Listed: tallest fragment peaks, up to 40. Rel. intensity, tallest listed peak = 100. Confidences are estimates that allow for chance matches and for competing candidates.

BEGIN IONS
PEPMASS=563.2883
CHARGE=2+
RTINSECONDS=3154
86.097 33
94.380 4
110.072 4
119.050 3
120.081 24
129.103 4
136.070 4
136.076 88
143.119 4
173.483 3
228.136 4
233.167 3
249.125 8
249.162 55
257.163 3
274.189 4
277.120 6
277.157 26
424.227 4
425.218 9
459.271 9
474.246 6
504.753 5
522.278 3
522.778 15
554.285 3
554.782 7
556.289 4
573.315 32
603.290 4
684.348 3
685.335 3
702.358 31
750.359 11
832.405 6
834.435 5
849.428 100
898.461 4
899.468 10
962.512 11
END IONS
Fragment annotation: 274.189 y2 +RV; 459.271 y4 +GQ; 573.315 y5 +N; 702.358 y6 +E; 849.428 y7 +F; 425.218 y7²⁺; 962.512 y8 +L; 277.157 b2 +YL; 424.227 b3 +F; 504.753 b8²⁺; 257.163 y2-NH3; 556.289 y5-NH3; 684.348 y6-H2O; 685.335 y6-NH3; 832.405 y7-NH3; 249.162 a2; 554.285 precursor-H2O²⁺; 554.782 precursor-NH3²⁺; 249.125 int(FE-CO); 277.120 int(FE); 86.097 imm. L/I; 120.081 imm. F; 136.076 imm. Y
Proposed sequence: YLFENGQRV (0.99)
Formula: C51H76N14O15; Cleavages seen: 7 of 8; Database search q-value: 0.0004; Protein: C-type lectin domain family 11 member A (CLEC11A, Q9Y240); Location: 251-259; Observed mass: 1124.562 Da; Order not fixed by the main ion series: G6-Q7

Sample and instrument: The analysed material came from Homo sapiens. Experimental condition: run type: fraction series; strain: SK-N-MC expressing HLA-A*02:01; material: cells; health: Ewing sarcoma; treatment: interferon gamma; dose: 100 IU/mL; time: 24 h; extract: HLA class I peptides (bb7.2 immunoprecipitation); fraction: 8. Note that the peptides were measured with no protease digestion. The instrument in this experiment was Orbitrap Fusion; ions were fragmented by HCD.